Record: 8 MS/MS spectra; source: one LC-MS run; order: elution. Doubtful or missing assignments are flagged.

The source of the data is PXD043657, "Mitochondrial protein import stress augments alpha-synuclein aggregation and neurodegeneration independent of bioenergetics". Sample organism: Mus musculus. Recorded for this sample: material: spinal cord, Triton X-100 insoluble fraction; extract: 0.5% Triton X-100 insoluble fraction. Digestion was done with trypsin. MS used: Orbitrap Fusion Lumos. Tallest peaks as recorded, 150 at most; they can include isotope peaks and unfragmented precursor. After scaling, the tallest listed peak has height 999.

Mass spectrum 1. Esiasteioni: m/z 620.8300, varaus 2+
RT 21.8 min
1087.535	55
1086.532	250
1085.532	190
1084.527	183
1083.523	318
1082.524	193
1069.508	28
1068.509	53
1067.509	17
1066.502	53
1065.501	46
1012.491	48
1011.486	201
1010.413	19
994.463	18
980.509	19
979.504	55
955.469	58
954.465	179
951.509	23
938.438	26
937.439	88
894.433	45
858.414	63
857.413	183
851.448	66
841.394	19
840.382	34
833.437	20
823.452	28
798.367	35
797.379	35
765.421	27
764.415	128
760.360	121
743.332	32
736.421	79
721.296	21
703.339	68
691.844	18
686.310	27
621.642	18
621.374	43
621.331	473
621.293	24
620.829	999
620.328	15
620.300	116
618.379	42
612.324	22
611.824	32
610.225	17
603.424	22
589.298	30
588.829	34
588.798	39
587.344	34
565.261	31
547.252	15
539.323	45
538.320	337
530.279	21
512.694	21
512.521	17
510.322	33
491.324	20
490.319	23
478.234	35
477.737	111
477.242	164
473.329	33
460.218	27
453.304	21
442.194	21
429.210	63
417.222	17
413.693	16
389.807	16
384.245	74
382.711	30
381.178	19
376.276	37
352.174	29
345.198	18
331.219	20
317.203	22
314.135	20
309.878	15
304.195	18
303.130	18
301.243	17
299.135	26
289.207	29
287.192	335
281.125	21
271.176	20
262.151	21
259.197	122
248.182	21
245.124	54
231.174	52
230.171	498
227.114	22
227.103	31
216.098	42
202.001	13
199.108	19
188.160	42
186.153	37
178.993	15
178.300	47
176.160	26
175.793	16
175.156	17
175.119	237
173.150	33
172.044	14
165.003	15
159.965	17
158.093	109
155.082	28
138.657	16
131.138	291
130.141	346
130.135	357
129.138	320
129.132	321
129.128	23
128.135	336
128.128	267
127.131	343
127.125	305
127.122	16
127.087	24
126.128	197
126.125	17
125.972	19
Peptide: [TMT6plex]-GPPGPESQSR
P(correct): 99%
Modified residues: a TMT 6/10/11-plex tag on the N-terminus | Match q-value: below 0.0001 | Protein match: Nuclear receptor coactivator 5 (Ncoa5, Q91W39)
Peak labels: 126.125 = tag reporter | 126.128 = tag reporter | 127.087 = internal PG-CO | 127.122 = tag reporter | 127.125 = tag reporter | 127.131 = tag reporter | 128.128 = tag reporter | 128.135 = tag reporter | 129.128 = tag reporter | 129.132 = tag reporter | 129.138 = tag reporter | 130.135 = tag reporter | 130.141 = tag reporter | 131.138 = tag reporter | 155.082 = internal PG | 158.093 = y1-NH3 | 175.119 = y1 | 199.108 = internal PE-CO | 216.098 = internal SQ | 227.103 = internal PE | 230.171 = intact tag | 231.174 = intact tag 13C | 245.124 = y2-NH3 | 259.197 = a1 | 262.151 = y2 | 287.192 = b1 | 303.130 = internal SQS | 314.135 = internal PES | 352.174 = y6^2+ | 381.178 = internal PGPE | 384.245 = b2 | 429.210 = y8^2+ | 442.194 = internal PESQ | 453.304 = a3 | 460.218 = y4-NH3 | 477.242 = y4 | 477.737 = y9^2+ | 478.234 = internal PPGPE | 510.322 = a4 | 538.320 = b4 | 539.323 = b4 13C | 565.261 = internal PPGPES | 611.824 = parent-H2O^2+ | 612.324 = parent-H2O^2+ 13C | 620.829 = parent^2+ | 621.331 = parent^2+ 13C | 686.310 = y6-NH3 | 703.339 = y6 | 736.421 = a6 | 743.332 = y7-NH3 | 760.360 = y7 | 764.415 = b6 | 765.421 = b6 13C | 823.452 = a7 | 833.437 = b7-H2O | 840.382 = y8-NH3 | 851.448 = b7 | 857.413 = y8 | 858.414 = y8 13C | 937.439 = y9-NH3 | 938.438 = y9-NH3 13C | 951.509 = a8 | 954.465 = y9 | 955.469 = y9 13C | 979.504 = b8 | 980.509 = b8 13C

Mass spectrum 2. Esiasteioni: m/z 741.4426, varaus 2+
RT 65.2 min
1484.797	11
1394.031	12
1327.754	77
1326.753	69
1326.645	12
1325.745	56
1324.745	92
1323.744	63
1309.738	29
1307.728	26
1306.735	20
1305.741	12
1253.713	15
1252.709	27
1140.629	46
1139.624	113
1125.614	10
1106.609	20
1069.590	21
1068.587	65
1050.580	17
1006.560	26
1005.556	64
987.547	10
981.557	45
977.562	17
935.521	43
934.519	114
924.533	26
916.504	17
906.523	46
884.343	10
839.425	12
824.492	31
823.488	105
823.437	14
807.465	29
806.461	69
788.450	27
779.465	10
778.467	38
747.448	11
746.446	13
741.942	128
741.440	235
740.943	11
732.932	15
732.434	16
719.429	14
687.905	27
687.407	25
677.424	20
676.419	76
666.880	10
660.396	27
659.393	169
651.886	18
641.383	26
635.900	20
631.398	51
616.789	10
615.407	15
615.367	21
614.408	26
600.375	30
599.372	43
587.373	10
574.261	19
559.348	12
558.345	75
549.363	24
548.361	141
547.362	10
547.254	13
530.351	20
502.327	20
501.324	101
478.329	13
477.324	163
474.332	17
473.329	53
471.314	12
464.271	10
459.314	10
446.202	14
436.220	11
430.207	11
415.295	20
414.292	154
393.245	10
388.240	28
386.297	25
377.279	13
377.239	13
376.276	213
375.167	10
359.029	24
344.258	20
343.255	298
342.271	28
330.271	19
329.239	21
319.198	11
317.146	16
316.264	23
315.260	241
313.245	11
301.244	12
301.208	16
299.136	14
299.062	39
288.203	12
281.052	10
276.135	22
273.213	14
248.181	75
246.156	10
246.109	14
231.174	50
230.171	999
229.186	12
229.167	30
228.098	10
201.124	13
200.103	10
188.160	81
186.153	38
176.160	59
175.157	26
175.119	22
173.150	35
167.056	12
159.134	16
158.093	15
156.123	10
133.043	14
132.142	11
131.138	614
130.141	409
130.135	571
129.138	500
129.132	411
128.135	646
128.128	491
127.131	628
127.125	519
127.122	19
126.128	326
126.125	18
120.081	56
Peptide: [TMT6plex]-IASGTFQATK[TMT6plex]
P(correct): 99%
Modified residues: a TMT 6/10/11-plex tag on the N-terminus and a TMT 6/10/11-plex tag on K10 | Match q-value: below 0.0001 | Protein match: PH and SEC7 domain-containing protein 3 (Psd3, Q2PFD7)
Peak labels: 120.081 = F immonium | 126.125 = tag reporter | 126.128 = tag reporter | 127.122 = tag reporter | 127.125 = tag reporter | 127.131 = tag reporter | 128.128 = tag reporter | 128.135 = tag reporter | 129.132 = tag reporter | 129.138 = tag reporter | 130.135 = tag reporter | 130.141 = tag reporter | 131.138 = tag reporter | 132.142 = tag reporter 13C | 200.103 = internal QA | 228.098 = internal SGT-H2O | 230.171 = intact tag | 231.174 = intact tag 13C | 246.109 = internal SGT | 276.135 = internal FQ | 315.260 = a1 | 316.264 = a1 13C | 317.146 = internal ASGT | 343.255 = b1 | 344.258 = b1 13C | 376.276 = y1 | 377.279 = y1 13C | 386.297 = a2 | 414.292 = b2 | 415.295 = b2 13C | 459.314 = y2-H2O | 473.329 = a3 | 474.332 = a3 13C | 477.324 = y2 | 478.329 = y2 13C | 501.324 = b3 | 502.327 = b3 13C | 530.351 = y3-H2O | 548.361 = y3 | 549.363 = y3 13C | 558.345 = b4 | 559.348 = b4 13C | 631.398 = a5 | 641.383 = b5-H2O | 659.393 = b5 | 660.396 = b5 13C | 676.419 = y4 | 677.424 = y4 13C | 732.434 = parent-H2O^2+ | 732.932 = parent-H2O^2+ 13C | 741.440 = parent^2+ | 741.942 = parent^2+ 13C | 778.467 = a6 | 779.465 = a6 13C | 788.450 = b6-H2O | 806.461 = b6 | 807.465 = b6 13C | 823.488 = y5 | 824.492 = y5 13C | 906.523 = y6-H2O | 916.504 = b7-H2O | 924.533 = y6 | 934.519 = b7 | 935.521 = b7 13C | 977.562 = a8 | 981.557 = y7 | 987.547 = b8-H2O | 1005.556 = b8 | 1006.560 = b8 13C | 1050.580 = y8-H2O | 1068.587 = y8 | 1069.590 = y8 13C | 1106.609 = b9 | 1139.624 = y9 | 1140.629 = y9 13C

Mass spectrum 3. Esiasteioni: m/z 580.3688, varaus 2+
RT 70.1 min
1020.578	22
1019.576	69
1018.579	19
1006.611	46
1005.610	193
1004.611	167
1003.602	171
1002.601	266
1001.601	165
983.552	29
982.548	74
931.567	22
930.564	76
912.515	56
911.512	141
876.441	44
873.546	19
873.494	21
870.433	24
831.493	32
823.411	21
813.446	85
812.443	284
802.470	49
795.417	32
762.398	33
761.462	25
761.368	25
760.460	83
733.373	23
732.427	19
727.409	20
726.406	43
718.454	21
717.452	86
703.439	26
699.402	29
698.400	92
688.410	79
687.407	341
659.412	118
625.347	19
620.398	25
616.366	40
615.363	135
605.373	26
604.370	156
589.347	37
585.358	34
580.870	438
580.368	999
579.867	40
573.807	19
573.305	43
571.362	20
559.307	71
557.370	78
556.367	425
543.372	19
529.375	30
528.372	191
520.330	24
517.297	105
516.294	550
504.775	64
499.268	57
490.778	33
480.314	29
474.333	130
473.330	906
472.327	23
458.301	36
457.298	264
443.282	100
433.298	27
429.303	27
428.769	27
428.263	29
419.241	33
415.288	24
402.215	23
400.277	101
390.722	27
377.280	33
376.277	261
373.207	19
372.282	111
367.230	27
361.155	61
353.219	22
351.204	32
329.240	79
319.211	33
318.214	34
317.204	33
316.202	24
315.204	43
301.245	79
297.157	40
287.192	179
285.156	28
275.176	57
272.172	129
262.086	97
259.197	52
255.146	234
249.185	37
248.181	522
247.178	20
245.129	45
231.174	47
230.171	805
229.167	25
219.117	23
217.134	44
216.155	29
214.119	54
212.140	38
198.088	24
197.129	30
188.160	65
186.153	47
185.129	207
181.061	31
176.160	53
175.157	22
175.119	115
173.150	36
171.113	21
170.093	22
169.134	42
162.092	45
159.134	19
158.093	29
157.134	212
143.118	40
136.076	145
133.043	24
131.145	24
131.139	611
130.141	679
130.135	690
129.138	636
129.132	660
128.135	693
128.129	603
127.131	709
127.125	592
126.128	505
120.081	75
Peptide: [TMT6plex]-GLGVMPK[TMT6plex]
P(correct): 99%
Modified residues: a TMT 6/10/11-plex tag on the N-terminus and a TMT 6/10/11-plex tag on K7 | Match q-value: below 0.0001 | Protein match: Coronin-2B (Coro2b, Q8BH44)
Peak labels: 126.128 = tag reporter | 127.125 = tag reporter | 127.131 = tag reporter | 128.129 = tag reporter | 128.135 = tag reporter | 129.132 = tag reporter | 129.138 = tag reporter | 130.135 = tag reporter | 130.141 = tag reporter | 131.139 = tag reporter | 131.145 = tag reporter | 230.171 = intact tag | 231.174 = intact tag 13C | 259.197 = a1 | 287.192 = b1 | 372.282 = a2 | 376.277 = y1 | 377.280 = y1 13C | 400.277 = b2 | 429.303 = a3 | 457.298 = b3 | 458.301 = b3 13C | 473.330 = y2 | 474.333 = y2 13C | 528.372 = a4 | 529.375 = a4 13C | 556.367 = b4 | 557.370 = b4 13C | 571.362 = parent-H2O^2+ | 580.368 = parent^2+ | 580.870 = parent^2+ 13C | 604.370 = y3 | 605.373 = y3 13C | 659.412 = a5 | 687.407 = b5 | 688.410 = b5 13C | 703.439 = y4 | 760.460 = y5 | 761.462 = y5 13C | 873.546 = y6

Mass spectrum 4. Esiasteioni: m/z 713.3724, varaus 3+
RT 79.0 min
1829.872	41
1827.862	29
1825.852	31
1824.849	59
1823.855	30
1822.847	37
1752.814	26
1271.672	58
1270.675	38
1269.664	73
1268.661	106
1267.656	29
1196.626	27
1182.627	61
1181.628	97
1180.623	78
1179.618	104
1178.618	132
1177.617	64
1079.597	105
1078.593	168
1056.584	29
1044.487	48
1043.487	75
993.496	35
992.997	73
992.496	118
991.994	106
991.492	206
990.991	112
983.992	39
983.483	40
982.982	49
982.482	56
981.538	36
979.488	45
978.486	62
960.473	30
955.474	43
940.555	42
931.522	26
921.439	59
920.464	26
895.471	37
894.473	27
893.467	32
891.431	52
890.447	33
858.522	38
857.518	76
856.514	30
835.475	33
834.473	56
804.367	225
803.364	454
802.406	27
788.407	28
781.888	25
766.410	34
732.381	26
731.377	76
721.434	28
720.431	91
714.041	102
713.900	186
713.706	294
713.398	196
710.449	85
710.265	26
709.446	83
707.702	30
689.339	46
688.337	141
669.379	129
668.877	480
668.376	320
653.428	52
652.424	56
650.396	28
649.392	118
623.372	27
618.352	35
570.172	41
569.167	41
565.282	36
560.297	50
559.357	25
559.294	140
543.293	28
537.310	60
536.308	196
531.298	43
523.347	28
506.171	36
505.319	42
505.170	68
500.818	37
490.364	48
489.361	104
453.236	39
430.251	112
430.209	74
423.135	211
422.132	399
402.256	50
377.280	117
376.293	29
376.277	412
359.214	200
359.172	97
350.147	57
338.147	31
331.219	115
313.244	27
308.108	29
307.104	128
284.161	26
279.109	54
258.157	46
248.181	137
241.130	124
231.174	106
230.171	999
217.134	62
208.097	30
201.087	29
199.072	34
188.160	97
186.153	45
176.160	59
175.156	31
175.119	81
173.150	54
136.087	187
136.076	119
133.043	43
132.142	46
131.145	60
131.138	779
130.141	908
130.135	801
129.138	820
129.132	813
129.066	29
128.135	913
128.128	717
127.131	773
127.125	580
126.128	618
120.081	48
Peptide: [TMT6plex]-EAEEDTRPFNALC[Carbamidomethyl]K[TMT6plex]
P(correct): 99%
Modified residues: a TMT 6/10/11-plex tag on the N-terminus, carbamidomethylation on C13 and a TMT 6/10/11-plex tag on K14 | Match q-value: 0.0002 | Protein match: Kinase non-catalytic C-lobe domain-containing protein 1 (Kndc1, Q0KK55)
Peak labels: 120.081 = F immonium | 126.128 = tag reporter | 127.125 = tag reporter | 127.131 = tag reporter | 128.128 = tag reporter | 128.135 = tag reporter | 129.132 = tag reporter | 129.138 = tag reporter | 130.135 = tag reporter | 130.141 = tag reporter | 131.138 = tag reporter | 131.145 = tag reporter | 132.142 = tag reporter 13C | 133.043 = C(cam) immonium | 230.171 = intact tag | 231.174 = intact tag 13C | 331.219 = a1 | 359.172 = internal PFN | 359.214 = b1 | 376.277 = y1 | 377.280 = y1 13C | 402.256 = a2 | 430.209 = internal PFNA | 430.251 = b2 | 531.298 = a3 | 536.308 = y2 | 537.310 = y2 13C | 543.293 = internal PFNAL | 559.294 = b3 | 560.297 = b3 13C | 649.392 = y3 | 650.396 = y3 13C | 668.376 = y9^2+ | 668.877 = y9^2+ 13C | 669.379 = y9^2+ 13C2 | 688.337 = b4 | 689.339 = b4 13C | 707.702 = parent-NH3^3+ | 720.431 = y4 | 721.434 = y4 13C | 803.364 = b5 | 804.367 = b5 13C | 834.473 = y5 | 835.475 = y5 13C | 890.447 = y13^2+ | 981.538 = y6 | 1043.487 = b7-NH3 | 1044.487 = b7-NH3 13C | 1078.593 = y7 | 1079.597 = y7 13C

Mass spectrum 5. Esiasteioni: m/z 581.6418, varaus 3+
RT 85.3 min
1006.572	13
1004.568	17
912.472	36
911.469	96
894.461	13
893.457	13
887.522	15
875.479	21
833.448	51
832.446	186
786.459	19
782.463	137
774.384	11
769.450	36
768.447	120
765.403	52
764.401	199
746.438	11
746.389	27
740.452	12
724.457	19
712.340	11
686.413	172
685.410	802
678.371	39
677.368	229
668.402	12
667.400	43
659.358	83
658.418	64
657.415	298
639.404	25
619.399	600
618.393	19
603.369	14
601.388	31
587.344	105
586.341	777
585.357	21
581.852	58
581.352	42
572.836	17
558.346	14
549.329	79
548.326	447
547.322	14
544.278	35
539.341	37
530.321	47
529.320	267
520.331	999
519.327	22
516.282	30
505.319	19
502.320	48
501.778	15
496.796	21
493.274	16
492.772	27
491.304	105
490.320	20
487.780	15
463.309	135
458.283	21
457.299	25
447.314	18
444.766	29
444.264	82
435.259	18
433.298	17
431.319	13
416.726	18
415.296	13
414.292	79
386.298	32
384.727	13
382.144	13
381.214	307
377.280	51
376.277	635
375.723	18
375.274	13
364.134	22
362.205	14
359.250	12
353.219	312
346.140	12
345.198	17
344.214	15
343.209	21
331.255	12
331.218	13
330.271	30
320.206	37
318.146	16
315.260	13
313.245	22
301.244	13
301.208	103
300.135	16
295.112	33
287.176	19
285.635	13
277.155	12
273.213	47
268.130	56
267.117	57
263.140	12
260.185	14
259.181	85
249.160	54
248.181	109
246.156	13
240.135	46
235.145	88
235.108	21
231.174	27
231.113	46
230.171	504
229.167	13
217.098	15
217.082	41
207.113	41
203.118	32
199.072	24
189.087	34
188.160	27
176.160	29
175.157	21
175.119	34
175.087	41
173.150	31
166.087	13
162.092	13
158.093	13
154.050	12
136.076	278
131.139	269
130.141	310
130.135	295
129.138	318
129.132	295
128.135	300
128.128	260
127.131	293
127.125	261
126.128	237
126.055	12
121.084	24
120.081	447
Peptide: [TMT6plex]-AIDGVM[Oxidation]FSEGDK[TMT6plex]
P(correct): 99%
Modified residues: a TMT 6/10/11-plex tag on the N-terminus, oxidation on M6 and a TMT 6/10/11-plex tag on K12 | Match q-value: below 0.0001 | Protein match: Neural cell adhesion molecule 2 (Ncam2, O35136)
Peak labels: 120.081 = F immonium | 121.084 = F immonium 13C | 126.128 = tag reporter | 127.125 = tag reporter | 127.131 = tag reporter | 128.128 = tag reporter | 128.135 = tag reporter | 129.132 = tag reporter | 129.138 = tag reporter | 130.135 = tag reporter | 130.141 = tag reporter | 131.139 = tag reporter | 189.087 = internal SE-CO | 199.072 = internal SE-H2O | 207.113 = internal FS-CO | 217.082 = internal SE | 217.098 = internal FS-H2O | 230.171 = intact tag | 231.174 = intact tag 13C | 235.108 = internal FS | 246.156 = y2^2+ | 267.117 = internal M[Oxidation]F-CO | 273.213 = a1 | 295.112 = internal M[Oxidation]F | 301.208 = b1 | 359.250 = y1-NH3 | 364.134 = internal M[Oxidation]FS-H2O | 376.277 = y1 | 377.280 = y1 13C | 382.144 = internal M[Oxidation]FS | 386.298 = a2 | 414.292 = b2 | 415.296 = b2 13C | 491.304 = y2 | 529.320 = b3 | 530.321 = b3 13C | 548.326 = y3 | 549.329 = y3 13C | 558.346 = a4 | 586.341 = b4 | 587.344 = b4 13C | 657.415 = a5 | 658.418 = a5 13C | 659.358 = y4-H2O | 667.400 = b5-H2O | 668.402 = b5-H2O 13C | 677.368 = y4 | 678.371 = y4 13C | 685.410 = b5 | 686.413 = b5 13C | 746.389 = y5-H2O | 764.401 = y5 | 765.403 = y5 13C | 768.447 = b6-CH4SO | 769.450 = b6-CH4SO 13C | 832.446 = b6 | 833.448 = b6 13C | 893.457 = y6-H2O | 894.461 = y6-H2O 13C | 911.469 = y6 | 912.472 = y6 13C

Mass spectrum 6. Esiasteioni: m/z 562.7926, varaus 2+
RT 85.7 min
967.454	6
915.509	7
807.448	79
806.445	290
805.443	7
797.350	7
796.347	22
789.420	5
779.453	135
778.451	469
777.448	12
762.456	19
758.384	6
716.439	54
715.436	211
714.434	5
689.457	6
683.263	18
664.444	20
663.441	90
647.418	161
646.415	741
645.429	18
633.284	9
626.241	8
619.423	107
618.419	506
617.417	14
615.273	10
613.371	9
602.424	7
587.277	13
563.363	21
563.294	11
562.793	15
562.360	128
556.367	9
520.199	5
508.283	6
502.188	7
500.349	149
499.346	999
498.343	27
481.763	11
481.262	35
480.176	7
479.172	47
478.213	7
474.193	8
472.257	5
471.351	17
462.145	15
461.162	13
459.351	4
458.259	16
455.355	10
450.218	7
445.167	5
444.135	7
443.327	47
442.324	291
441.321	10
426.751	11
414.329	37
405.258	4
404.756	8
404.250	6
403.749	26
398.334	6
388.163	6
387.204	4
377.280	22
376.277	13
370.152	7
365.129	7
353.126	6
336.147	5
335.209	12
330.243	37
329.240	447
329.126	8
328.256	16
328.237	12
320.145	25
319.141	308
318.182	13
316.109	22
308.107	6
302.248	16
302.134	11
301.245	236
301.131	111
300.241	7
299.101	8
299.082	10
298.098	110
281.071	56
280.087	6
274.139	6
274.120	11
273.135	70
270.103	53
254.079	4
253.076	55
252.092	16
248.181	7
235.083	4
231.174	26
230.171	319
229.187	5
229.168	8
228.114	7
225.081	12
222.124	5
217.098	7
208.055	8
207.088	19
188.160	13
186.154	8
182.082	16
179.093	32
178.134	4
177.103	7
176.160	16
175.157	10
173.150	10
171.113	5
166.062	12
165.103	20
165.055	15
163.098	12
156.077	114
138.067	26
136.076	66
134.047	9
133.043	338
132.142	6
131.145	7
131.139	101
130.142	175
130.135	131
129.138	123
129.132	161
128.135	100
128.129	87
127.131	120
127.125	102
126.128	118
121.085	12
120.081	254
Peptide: [TMT6plex]-VLGFNWC[Carbamidomethyl]
P(correct): 75%
Peak labels: 120.081 = F immonium | 121.085 = F immonium 13C | 126.128 = tag reporter | 127.125 = tag reporter | 127.131 = tag reporter | 128.129 = tag reporter | 128.135 = tag reporter | 129.132 = tag reporter | 129.138 = tag reporter | 130.135 = tag reporter | 130.142 = tag reporter | 131.139 = tag reporter | 131.145 = tag reporter | 132.142 = tag reporter 13C | 133.043 = C(cam) immonium | 134.047 = C(cam) immonium 13C | 171.113 = internal LG | 230.171 = intact tag | 231.174 = intact tag 13C | 273.135 = internal NW-CO | 274.139 = internal NW-CO 13C | 301.131 = internal NW | 301.245 = a1 | 302.134 = internal NW 13C | 302.248 = a1 13C | 318.182 = internal LGF | 319.141 = internal GFN | 320.145 = internal GFN 13C | 329.240 = b1 | 330.243 = b1 13C | 365.129 = y2 | 414.329 = a2 | 442.324 = b2 | 443.327 = b2 13C | 461.162 = y3-H2O | 462.145 = y3-NH3 | 471.351 = a3 | 479.172 = y3 | 480.176 = y3 13C | 499.346 = b3 | 500.349 = b3 13C | 562.793 = parent^2+ | 563.294 = parent^2+ 13C | 618.419 = a4 | 619.423 = a4 13C | 626.241 = y4 | 646.415 = b4 | 647.418 = b4 13C | 683.263 = y5 | 796.347 = y6 | 797.350 = y6 13C

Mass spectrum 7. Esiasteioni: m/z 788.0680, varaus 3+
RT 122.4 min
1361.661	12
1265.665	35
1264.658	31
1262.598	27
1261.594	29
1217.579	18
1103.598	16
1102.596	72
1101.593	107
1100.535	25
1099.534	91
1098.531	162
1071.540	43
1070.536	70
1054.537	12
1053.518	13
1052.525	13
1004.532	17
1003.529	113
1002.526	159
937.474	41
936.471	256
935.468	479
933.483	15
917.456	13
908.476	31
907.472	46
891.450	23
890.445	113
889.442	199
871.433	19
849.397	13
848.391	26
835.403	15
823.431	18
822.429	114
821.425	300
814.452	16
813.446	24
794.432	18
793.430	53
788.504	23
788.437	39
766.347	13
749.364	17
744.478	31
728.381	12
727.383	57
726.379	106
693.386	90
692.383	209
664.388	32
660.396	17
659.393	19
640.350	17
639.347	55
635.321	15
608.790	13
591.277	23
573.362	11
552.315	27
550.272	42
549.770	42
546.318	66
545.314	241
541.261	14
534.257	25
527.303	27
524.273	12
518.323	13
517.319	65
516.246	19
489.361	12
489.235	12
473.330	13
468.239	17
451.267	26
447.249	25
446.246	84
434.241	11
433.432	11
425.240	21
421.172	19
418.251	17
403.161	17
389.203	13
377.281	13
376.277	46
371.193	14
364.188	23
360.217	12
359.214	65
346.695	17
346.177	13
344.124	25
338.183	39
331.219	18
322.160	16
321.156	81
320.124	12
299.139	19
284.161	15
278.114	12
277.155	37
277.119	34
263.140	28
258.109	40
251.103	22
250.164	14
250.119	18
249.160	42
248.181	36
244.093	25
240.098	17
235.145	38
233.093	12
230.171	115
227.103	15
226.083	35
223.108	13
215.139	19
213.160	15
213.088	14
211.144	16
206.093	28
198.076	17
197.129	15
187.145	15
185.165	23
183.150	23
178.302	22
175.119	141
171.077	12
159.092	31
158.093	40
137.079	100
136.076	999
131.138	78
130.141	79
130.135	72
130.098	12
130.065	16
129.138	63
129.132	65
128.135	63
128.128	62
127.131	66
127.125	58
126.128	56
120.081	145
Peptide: [TMT6plex]-ESVFENYYVIYSSTLYR
P(correct): 99%
Modified residues: a TMT 6/10/11-plex tag on the N-terminus | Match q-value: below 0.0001 | Protein match: Fibroblast growth factor 12 (Fgf12, P61329)
Peak labels: 120.081 = F immonium | 126.128 = tag reporter | 127.125 = tag reporter | 127.131 = tag reporter | 128.128 = tag reporter | 128.135 = tag reporter | 129.132 = tag reporter | 129.138 = tag reporter | 130.135 = tag reporter | 130.141 = tag reporter | 131.138 = tag reporter | 136.076 = Y immonium | 137.079 = Y immonium 13C | 158.093 = y1-NH3 | 175.119 = y1 | 185.165 = internal VI-CO | 187.145 = internal TL-CO | 197.129 = internal TL-H2O | 213.160 = internal VI | 215.139 = internal TL | 223.108 = internal YS-CO | 226.083 = internal EN-H2O | 230.171 = intact tag | 233.093 = internal YS-H2O | 235.145 = internal YV-CO | 244.093 = internal EN | 249.160 = internal IY-CO | 250.119 = internal NY-CO | 250.164 = internal IY-CO 13C | 251.103 = internal YS | 263.140 = internal YV | 277.119 = internal FE | 277.155 = internal IY | 278.114 = internal NY | 321.156 = y2-NH3 | 322.160 = y2-NH3 13C | 331.219 = a1 | 338.183 = y2 | 346.177 = internal IYS-H2O | 359.214 = b1 | 360.217 = b1 13C | 364.188 = internal IYS | 389.203 = internal SSTL | 418.251 = a2 | 434.241 = y3-NH3 | 446.246 = b2 | 447.249 = b2 13C | 451.267 = y3 | 517.319 = a3 | 518.323 = a3 13C | 527.303 = b3-H2O | 545.314 = b3 | 546.318 = b3 13C | 552.315 = y4 | 639.347 = y5 | 640.350 = y5 13C | 664.388 = a4 | 692.383 = b4 | 693.386 = b4 13C | 726.379 = y6 | 727.383 = y6 13C | 728.381 = y6 13C2 | 793.430 = a5 | 794.432 = a5 13C | 821.425 = b5 | 822.429 = b5 13C | 823.431 = b5 13C2 | 871.433 = y7-H2O | 889.442 = y7 | 890.445 = y7 13C | 891.450 = y7 13C2 | 907.472 = a6 | 908.476 = a6 13C | 917.456 = b6-H2O | 935.468 = b6 | 936.471 = b6 13C | 937.474 = b6 13C2 | 1002.526 = y8 | 1003.529 = y8 13C | 1004.532 = y8 13C2 | 1070.536 = a7 | 1071.540 = a7 13C | 1098.531 = b7 | 1099.534 = b7 13C | 1100.535 = b7 13C2 | 1101.593 = y9 | 1102.596 = y9 13C | 1103.598 = y9 13C2 | 1261.594 = b8 | 1262.598 = b8 13C | 1264.658 = y10 | 1265.665 = y10 13C

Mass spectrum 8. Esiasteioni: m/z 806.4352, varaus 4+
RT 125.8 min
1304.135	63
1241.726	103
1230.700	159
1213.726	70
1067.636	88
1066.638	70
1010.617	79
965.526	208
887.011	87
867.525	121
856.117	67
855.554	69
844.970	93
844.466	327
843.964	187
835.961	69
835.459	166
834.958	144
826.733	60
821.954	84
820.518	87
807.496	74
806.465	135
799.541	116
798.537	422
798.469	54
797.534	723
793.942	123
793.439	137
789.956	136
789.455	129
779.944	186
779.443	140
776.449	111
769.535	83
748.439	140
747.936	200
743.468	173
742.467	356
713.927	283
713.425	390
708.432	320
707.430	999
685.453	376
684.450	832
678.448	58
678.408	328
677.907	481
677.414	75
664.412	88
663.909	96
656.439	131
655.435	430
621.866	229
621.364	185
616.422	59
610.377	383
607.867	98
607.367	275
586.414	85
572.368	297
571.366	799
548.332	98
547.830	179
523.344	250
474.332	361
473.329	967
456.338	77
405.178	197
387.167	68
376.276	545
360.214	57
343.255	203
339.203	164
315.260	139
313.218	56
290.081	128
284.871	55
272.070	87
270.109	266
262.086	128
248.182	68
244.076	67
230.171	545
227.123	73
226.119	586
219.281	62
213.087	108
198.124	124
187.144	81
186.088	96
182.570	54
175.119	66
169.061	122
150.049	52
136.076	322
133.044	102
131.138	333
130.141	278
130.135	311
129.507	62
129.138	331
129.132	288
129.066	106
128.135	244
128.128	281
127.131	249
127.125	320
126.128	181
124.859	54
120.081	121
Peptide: [TMT6plex]-LVRPGDINFLAC[Carbamidomethyl]TLEC[Carbamidomethyl]EGQLPSFK[TMT6plex]
P(correct): 99%
Modified residues: a TMT 6/10/11-plex tag on the N-terminus, carbamidomethylation on C12, carbamidomethylation on C16 and a TMT 6/10/11-plex tag on K24 | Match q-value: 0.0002 | Protein match: Proenkephalin-A (Penk, P22005)
Peak labels: 120.081 = F immonium | 126.128 = tag reporter | 127.125 = tag reporter | 127.131 = tag reporter | 128.128 = tag reporter | 128.135 = tag reporter | 129.132 = tag reporter | 129.138 = tag reporter | 130.135 = tag reporter | 130.141 = tag reporter | 131.138 = tag reporter | 133.044 = C(cam) immonium | 230.171 = intact tag | 270.109 = internal PGD | 315.260 = a1 | 339.203 = internal QLP | 343.255 = b1 | 376.276 = y1 | 523.344 = y2 | 547.830 = b8^2+ | 548.332 = b8^2+ 13C | 610.377 = y3 | 621.364 = b9^2+ | 621.866 = b9^2+ 13C | 677.907 = b10^2+ | 678.408 = b10^2+ 13C | 678.448 = b4-NH3 | 707.430 = y4 | 708.432 = y4 13C | 713.425 = b11^2+ | 713.927 = b11^2+ 13C | 793.439 = b12^2+ | 793.942 = b12^2+ 13C | 820.518 = y5 | 834.958 = b13-H2O^2+ | 835.459 = b13-H2O^2+ 13C | 835.961 = b13-H2O^2+ 13C2 | 843.964 = b13^2+ | 844.466 = b13^2+ 13C | 844.970 = b13^2+ 13C2 | 867.525 = b6 | 1213.726 = a9 | 1241.726 = b9 | 1304.135 = y21-H2O^2+